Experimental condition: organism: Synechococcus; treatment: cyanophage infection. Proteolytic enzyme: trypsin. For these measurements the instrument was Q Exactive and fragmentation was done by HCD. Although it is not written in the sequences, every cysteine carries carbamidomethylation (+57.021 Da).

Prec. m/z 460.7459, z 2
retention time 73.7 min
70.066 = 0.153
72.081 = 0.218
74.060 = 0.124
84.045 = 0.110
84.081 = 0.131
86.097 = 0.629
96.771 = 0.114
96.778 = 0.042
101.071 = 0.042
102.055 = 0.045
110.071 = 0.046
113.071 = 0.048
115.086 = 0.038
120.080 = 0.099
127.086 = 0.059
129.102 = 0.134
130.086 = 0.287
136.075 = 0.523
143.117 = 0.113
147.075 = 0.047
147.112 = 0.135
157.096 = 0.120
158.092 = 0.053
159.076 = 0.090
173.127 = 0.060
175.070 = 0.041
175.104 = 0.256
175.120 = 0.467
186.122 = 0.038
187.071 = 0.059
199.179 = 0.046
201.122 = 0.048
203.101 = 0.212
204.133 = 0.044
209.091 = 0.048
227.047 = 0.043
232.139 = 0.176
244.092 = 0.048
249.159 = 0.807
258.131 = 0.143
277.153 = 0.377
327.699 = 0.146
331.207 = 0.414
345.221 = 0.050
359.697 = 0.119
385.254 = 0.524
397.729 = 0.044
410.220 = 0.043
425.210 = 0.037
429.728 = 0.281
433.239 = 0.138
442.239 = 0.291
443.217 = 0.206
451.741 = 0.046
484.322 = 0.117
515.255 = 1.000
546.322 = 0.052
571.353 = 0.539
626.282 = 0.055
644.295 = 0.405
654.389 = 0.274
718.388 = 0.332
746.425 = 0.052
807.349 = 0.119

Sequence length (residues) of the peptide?
Peptide length = 8 residues.

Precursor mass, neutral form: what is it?
919.477 Da; that is (m/z − 1.00728) times 2.

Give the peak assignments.
y1+ 175.120
y3+ 385.254
y4+ 484.322
y5+ 571.353
y6+ 718.388
y6++ 359.697
y7++ 410.220
b2+ 203.101
y1-NH3+ 158.092
y6-CH4SO+ 654.389
y6-CH4SO++ 327.699
a1+ 74.060
a2+ 175.104
prec-H2O++ 451.741
imm P 70.066
imm V 72.081
imm L/I 86.097

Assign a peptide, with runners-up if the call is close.
TTM[Oxidation]SVPLR
Estimated confidence: 99%

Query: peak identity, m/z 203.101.
Peak at m/z 203.101, assigned b2+: the first 2 residues (TT), charge 1+.

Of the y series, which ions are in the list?
y1, y3, y4, y5, y6 and y7.